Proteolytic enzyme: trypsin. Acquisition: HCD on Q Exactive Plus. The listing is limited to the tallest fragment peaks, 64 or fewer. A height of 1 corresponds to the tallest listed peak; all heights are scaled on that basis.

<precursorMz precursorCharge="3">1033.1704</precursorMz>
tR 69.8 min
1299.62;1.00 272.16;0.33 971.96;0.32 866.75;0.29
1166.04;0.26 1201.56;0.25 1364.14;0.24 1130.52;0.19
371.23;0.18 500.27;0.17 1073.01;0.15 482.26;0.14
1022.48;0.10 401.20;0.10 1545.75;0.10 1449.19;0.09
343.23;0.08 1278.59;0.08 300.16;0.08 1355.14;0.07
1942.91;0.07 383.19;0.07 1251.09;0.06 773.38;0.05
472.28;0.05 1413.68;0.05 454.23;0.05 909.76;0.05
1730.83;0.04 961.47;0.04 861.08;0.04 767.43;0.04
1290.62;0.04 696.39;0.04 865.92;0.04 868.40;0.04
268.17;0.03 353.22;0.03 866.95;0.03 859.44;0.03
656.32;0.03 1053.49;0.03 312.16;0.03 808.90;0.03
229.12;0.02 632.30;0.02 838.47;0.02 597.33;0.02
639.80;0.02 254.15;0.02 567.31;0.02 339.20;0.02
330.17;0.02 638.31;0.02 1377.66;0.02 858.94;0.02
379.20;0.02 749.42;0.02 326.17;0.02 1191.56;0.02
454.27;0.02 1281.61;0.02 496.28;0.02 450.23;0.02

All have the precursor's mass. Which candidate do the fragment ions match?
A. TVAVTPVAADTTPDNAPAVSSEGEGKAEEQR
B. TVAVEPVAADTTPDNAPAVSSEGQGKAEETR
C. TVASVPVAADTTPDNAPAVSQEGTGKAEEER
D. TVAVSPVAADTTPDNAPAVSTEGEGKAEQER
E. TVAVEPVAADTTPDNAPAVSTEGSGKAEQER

It is E, TVAVEPVAADTTPDNAPAVSTEGSGKAEQER.

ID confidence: 0.99
Annotated peaks:
y26^2: 1299.62
b3: 272.16
y19^2: 971.96
y23^2: 1166.04
y24^2: 1201.56
y27^2: 1364.14
y22^2: 1130.52
b4: 371.23
b5: 500.27
y21^2: 1073.01
b5-18: 482.26
y20^2: 1022.48
y15: 1545.75
y29^2: 1449.19
a4: 343.23
y12: 1278.59
int. AVE: 300.16
y27-18^2: 1355.14
y19: 1942.91
y25^2: 1251.09
y15^2: 773.38
a5: 472.28
y28^2: 1413.68
int. PVAAD: 454.23
y17: 1730.83
y9: 961.47
b8: 767.43
y26-18^2: 1290.62
b7: 696.39
y17^2: 865.92
int. PVA: 268.17
b4-18: 353.22
y16^2: 808.90
int. VE: 229.12
y5: 632.30
b9: 838.47
b6: 597.33
y12^2: 639.80
b3-18: 254.15
int. PVAA: 339.20
y13: 1377.66
b8-18: 749.42
int. VEP: 326.17
y11: 1191.56